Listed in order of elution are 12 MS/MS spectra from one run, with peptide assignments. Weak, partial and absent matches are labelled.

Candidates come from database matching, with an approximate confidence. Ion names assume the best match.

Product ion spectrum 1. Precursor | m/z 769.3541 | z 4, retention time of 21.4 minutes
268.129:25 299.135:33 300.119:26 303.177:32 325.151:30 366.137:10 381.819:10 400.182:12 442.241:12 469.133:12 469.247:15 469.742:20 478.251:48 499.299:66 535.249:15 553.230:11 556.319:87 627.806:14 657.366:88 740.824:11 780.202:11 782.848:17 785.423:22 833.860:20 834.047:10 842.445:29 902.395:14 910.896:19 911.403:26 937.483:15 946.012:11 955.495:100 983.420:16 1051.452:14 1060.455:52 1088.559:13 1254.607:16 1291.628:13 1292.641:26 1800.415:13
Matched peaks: y3 +GAR (303.177); y5 +PV (499.299); y6 +G (556.319); y7 +T (657.366); y8 +Q (785.423); y9 +G (842.445); y10 +P[+15.9949] (955.495); y10^2 (478.251); y13 +P[+15.9949]GE (1254.607); y13^2 (627.806); b3 +GPP[+15.9949] (268.129); b4 +G (325.151); b6 +P[+15.9949]P (535.249); b20^2 (910.896); b23^2 +P[+15.9949]GE (1060.455); y10-H2O (937.483); y10-H2O^2 (469.247); y10-NH3^2 (469.742); b23-H2O^2 (1051.452); int P[+15.9949]GQ (299.135); int GEP[+15.9949] (300.119); int P[+15.9949]GQT (400.182); b20^2 M+1 (911.403)
Proposed sequence: GPP[+15.9949]GP[+15.9949]PGP[+15.9949]PGSQGHTGHAGEP[+15.9949]GEP[+15.9949]GQTGPVGAR
Confidence: very low
Also possible: GP[+15.9949]PGPP[+15.9949]GP[+15.9949]PGSQGHTGHAGEP[+15.9949]GEP[+15.9949]GQTGPVGAR (very low); GP[+15.9949]PGP[+15.9949]PGPP[+15.9949]GSQGHTGHAGEP[+15.9949]GEP[+15.9949]GQTGPVGAR (very low); GP[+15.9949]PGP[+15.9949]P[+15.9949]GPPGSQGHTGHAGEP[+15.9949]GEP[+15.9949]GQTGPVGAR (very low)
Too few site-determining ions to place the modification firmly.

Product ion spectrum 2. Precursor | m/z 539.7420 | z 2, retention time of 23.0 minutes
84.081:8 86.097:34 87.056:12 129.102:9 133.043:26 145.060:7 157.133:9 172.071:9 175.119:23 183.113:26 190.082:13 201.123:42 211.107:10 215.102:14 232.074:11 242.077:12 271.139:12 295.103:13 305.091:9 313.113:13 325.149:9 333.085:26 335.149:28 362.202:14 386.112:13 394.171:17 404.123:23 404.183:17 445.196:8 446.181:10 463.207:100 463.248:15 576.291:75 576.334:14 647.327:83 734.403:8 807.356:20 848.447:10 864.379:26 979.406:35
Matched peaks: y1 +R (175.119); y2 +C[+57.0215] (335.149); y3 +Q (463.207); y4 +I (576.291); y5 +A (647.327); y6 +C[+57.0215] (807.356); y6^2 (404.183); y7 +G (864.379); y8 +N[+0.9840] (979.406); b2 +VN[+0.9840] (215.102); y3-H2O (445.196); y3-NH3 (446.181); int C[+57.0215]A (232.074); int N[+0.9840]GC[+57.0215] (333.085); int N[+0.9840]GC[+57.0215]A (404.123); imm. L/I (86.097); imm. C(cam) (133.043)
Proposed sequence: VN[+0.9840]GC[+57.0215]AIQC[+57.0215]R
Confidence: very high
Modifications: deamidation on N2, carbamidomethylation on C4 and carbamidomethylation on C8; Formula: C41H71N15O15S2; Precursor error: -0.1 ppm; Intensity explained: 65%; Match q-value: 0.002; Source protein: Pyruvate carboxylase (PC, A0A671YZ76); Protein's organism: Sparus aurata

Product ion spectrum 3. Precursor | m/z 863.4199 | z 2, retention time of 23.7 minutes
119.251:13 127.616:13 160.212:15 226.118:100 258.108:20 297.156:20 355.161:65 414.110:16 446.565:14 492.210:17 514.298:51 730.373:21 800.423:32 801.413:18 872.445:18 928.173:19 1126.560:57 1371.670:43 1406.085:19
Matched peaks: y5 (514.298); y7 +SE (730.373); y8 +A (801.413); y9 +A (872.445); y14 (1371.670); b2 +PQ (226.118); b3 +E (355.161); int QE (258.108); int PQA (297.156)
Proposed sequence: PQEPATETAASEPQAAK
Confidence: high
Modifications: none; Formula: C72H116N20O29; Precursor error: +2.0 ppm; Intensity explained: 62%; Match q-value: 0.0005; Source protein: MICOS complex subunit (apool, A0A671YGB1); Protein's organism: Sparus aurata

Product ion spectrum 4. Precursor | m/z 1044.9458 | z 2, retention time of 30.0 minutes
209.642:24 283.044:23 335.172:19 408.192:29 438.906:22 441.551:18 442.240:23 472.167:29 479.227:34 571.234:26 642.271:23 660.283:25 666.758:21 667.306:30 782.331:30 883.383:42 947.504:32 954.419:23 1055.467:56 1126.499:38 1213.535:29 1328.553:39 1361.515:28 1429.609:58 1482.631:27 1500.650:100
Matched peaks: y3 +C[+57.0215]TK (408.192); y4 +A (479.227); y6 +ST (667.306); y7 +D (782.331); y8 +T (883.383); y9 +A (954.419); y10 +T (1055.467); y11 +A (1126.499); y12 +S (1213.535); y13 +D (1328.553); y14 +T (1429.609); y15 +A (1500.650); b7 (660.283); y15-H2O (1482.631); b5-H2O (472.167); b6-H2O (571.234); b7-H2O (642.271)
Proposed sequence: TDEGSVATDSATATDSTAC[+57.0215]TK
Confidence: very high
Modifications: carbamidomethylation on C19; Formula: C80H133N23O40S; Precursor error: -1.5 ppm; Intensity explained: 75%; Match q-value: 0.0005; Source protein: Caspase-6 (CASP6, A0A671WS44); Protein's organism: Sparus aurata

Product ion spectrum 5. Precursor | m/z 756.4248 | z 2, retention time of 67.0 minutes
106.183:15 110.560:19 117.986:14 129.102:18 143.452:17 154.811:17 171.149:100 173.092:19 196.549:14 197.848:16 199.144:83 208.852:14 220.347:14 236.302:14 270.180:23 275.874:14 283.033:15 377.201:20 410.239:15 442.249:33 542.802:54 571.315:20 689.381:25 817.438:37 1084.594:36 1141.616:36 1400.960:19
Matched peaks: y3 +TEK (377.201); y6 +QAL (689.381); y7 +Q (817.438); y10 +PGL (1084.594); y10^2 (542.802); y11 +G (1141.616); y11^2 (571.315); b2 +VV (199.144); b3 +A (270.180); y1-H2O (129.102); b5-H2O (410.239); a2 (171.149); int AT (173.092)
Proposed sequence: VVATGPGLQQALTEK
Confidence: very high
Modifications: none; Formula: C66H114N18O22; Precursor error: -0.3 ppm; Intensity explained: 68%; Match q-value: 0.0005; Source protein: Filamin B (FLNB, A0A671XTP3); Protein's organism: Sparus aurata

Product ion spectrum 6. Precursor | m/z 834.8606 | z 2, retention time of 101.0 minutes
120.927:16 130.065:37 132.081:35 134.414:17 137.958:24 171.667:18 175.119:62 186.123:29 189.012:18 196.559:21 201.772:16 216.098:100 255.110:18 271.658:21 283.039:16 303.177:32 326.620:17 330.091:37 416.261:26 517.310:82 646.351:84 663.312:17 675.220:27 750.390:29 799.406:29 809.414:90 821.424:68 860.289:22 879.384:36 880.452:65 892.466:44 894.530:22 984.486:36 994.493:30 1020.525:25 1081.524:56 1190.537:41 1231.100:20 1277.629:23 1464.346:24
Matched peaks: y1 +R (175.119); y2 +Q (303.177); y3 +I (416.261); y4 +T (517.310); y5 +E (646.351); y6 +Y (809.414); y7 +A (880.452); y8 +N (994.493); y9 +S (1081.524); b2 +C[+39.9949]W (330.091); b6 (675.220)
Proposed sequence: C[+39.9949]WSGNSNAYETIQR
Confidence: moderate

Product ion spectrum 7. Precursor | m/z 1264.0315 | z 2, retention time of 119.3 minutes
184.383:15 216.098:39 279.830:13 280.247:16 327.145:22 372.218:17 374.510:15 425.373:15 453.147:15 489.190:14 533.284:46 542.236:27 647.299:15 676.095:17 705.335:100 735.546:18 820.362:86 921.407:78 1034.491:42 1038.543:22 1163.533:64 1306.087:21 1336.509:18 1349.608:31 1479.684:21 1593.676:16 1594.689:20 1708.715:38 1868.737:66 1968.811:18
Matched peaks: y4 (533.284); y6 +GD (705.335); y7 +N[+0.9840] (820.362); y8 +T (921.407); y9 +L (1034.491); y10 +E (1163.533); y11 +W (1349.608); y13 +DE (1593.676); y14 +D (1708.715); y15 +C[+57.0215] (1868.737); b2 +SQ (216.098); b5-H2O (542.236); y13 M+1 (1594.689)
Proposed sequence: SQWGTVC[+57.0215]DDEWELTN[+0.9840]GDVVC[+57.0215]R
Confidence: very high
Modifications: carbamidomethylation on C7, deamidation on N15 and carbamidomethylation on C20; Formula: C105H155N29O40S2; Precursor error: +2.3 ppm; Intensity explained: 69%; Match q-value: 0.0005; Source protein: Soluble scavenger receptor cysteine-rich domain-containing protein SSC5D (LOC115573554, A0A671VSY4); Protein's organism: Sparus aurata

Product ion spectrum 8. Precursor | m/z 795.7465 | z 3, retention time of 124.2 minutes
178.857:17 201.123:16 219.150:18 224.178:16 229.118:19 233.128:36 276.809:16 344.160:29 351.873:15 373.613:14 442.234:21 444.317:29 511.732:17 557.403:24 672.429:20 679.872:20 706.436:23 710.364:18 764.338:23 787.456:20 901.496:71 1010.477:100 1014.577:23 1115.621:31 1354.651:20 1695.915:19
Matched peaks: y4 (444.317); y5 +I (557.403); y6 +D (672.429); y7 +N[+0.9840] (787.456); y8 +N (901.496); y9 +I (1014.577); y10 +T (1115.621); b6 (710.364); b8 +WN (1010.477); y12-NH3^2 (679.872); a2 (219.150); int DI-CO (201.123); int DI (229.118)
Proposed sequence: VFTHPQWNPYTINN[+0.9840]DIALIK
Confidence: high
Modifications: deamidation on N14; Formula: C112H165N27O31; Precursor error: +0.5 ppm; Intensity explained: 60%; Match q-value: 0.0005

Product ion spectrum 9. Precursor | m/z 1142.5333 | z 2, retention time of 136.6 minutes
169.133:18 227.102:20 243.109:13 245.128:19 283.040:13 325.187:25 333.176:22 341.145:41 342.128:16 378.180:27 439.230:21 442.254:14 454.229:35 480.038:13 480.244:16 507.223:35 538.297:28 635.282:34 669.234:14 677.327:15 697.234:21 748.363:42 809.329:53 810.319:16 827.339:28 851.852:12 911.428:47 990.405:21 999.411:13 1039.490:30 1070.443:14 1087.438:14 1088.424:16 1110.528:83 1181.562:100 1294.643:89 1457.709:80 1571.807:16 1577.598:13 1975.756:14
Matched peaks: y3 +C[+57.0215]AK (378.180); y4 +E (507.223); y5 +Q (635.282); y6 +L (748.363); y7 +Y (911.428); y8 +Q (1039.490); y9 +A (1110.528); y10 +A (1181.562); y11 +L (1294.643); y12 +Y (1457.709); b7 (827.339); b8 +Y (990.405); b6-NH3 (697.234); b7-H2O (809.329); b7-NH3 (810.319); int PE (227.102); int PEN (341.145); int EDP (342.128); int PENL (454.229)
Proposed sequence: EEDPENLYLAAQYLQEC[+57.0215]AK
Confidence: high
Modifications: carbamidomethylation on C17; Formula: C99H150N24O36S; Precursor error: +6.8 ppm; Intensity explained: 70%

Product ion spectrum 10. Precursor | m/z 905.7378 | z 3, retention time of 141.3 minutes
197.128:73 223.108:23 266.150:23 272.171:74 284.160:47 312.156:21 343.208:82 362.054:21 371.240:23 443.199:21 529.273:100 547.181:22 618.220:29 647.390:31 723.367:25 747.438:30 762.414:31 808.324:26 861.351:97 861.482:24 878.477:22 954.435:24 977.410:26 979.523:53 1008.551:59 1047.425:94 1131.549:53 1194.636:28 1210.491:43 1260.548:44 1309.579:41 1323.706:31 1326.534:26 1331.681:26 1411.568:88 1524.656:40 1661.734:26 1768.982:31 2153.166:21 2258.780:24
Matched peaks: y3 +PAR (343.208); y5 +GE (529.273); y8 +GC[+57.0215]D (861.351); y9 +W (1047.425); y10 +Y (1210.491); y12 +SN (1411.568); y13 +L (1524.656); y22^2 (1309.579); b2 +PV (197.128); b3 +S (284.160); b3-H2O (266.150)
Proposed sequence: PVSYLFDMTHLSNYWGC[+57.0215]DGEPAR
Confidence: very high
Modifications: carbamidomethylation on C17; Formula: C121H171N31O37S2; Precursor error: +0.8 ppm; Intensity explained: 45%; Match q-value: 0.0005; Source protein: Alanine--glyoxylate aminotransferase (AGXT, A0A671UVS9); Protein's organism: Sparus aurata

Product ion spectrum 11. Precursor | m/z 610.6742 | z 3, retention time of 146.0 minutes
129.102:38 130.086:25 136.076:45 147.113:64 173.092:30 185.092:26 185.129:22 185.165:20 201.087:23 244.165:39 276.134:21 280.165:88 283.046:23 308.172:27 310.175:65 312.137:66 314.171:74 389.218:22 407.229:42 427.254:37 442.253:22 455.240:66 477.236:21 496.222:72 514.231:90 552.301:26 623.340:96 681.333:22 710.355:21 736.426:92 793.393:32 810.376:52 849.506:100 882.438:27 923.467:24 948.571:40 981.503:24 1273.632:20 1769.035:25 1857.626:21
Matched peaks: y1 +K (147.113); y2 +Y (310.175); y4 +EI (552.301); y5 +A (623.340); y6 +L (736.426); y7 +I (849.506); y8 +V (948.571); b2 +PS (185.092); b5 +PMT (514.231); b7 +PV (710.355); b9 +TA (882.438); b10 +V (981.503); y1-H2O (129.102); y1-NH3 (130.086); b5-H2O (496.222); b8-H2O (793.393); int TA (173.092); int LA (185.129); int AE (201.087); int LAE (314.171); int ILAE (427.254); int AEIY (477.236); imm. Y (136.076)
Proposed sequence: PSPMTPVTAVILAEIYK
Confidence: very high
Modifications: none; Formula: C85H140N18O24S; Precursor error: -0.0 ppm; Intensity explained: 64%; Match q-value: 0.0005; Source protein: Aldehyde dehydrogenase 9 family, member A1a, tandem duplicate 1 (ALDH9A1, A0A671UY79); Protein's organism: Sparus aurata

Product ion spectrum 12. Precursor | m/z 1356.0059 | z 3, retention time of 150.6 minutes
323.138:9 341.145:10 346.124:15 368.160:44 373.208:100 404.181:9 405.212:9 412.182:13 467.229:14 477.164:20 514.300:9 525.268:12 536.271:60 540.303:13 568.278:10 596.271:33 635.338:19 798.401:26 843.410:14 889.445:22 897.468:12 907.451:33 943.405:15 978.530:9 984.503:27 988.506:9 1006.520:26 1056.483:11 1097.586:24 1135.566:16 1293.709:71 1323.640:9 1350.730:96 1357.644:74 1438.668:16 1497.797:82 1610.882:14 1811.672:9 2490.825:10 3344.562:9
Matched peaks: y3 +PEK (373.208); y4 +Y (536.271); y5 +V (635.338); y6 +Y (798.401); y7 +V (897.468); y8 +S (984.503); y9 +L (1097.586); y11 +PV (1293.709); y12 +G (1350.730); y13 +F (1497.797); y14 +I (1610.882); b3 +GYF (368.160); b4 +V (467.229); b5 +E (596.271); b8 +PTI (907.451); b9 +V (1006.520); b10 +E (1135.566); b12 +TS (1323.640); b13 +D (1438.668); b8-H2O (889.445); b9-H2O (988.506); a5 (568.278); a9 (978.530); int DPQ (341.145); int SEE (346.124); int PQDA (412.182); int VYVY (525.268); int PTIVE (540.303)
Proposed sequence: GYFVEPTIVETSDPQDAIM[+15.9949]SEEIFGPVLSVYVYPEK at M+1
Confidence: moderate
Also possible: GYFVEPTIVETSDP[+15.9949]QDAIMSEEIFGPVLSVYVYPEK at M+1 (very low)
Too few site-determining ions to place the modification firmly.
Source protein: L-glutamate gamma-semialdehyde dehydrogenase (ALDH4A1, A0A671VPN3); Protein's organism: Sparus aurata

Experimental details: In terms of species, the sample is from Sparus aurata. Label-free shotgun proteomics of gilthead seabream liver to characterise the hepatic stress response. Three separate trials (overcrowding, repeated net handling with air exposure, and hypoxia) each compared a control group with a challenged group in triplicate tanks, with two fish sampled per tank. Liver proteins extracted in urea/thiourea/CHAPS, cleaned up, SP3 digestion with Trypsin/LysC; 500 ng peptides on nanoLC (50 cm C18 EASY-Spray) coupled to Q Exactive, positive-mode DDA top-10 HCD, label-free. Conditions of this sample: material: liver; trial: net handling; time: 45 days. The proteins underwent trypsin digestion. MS used: Q Exactive.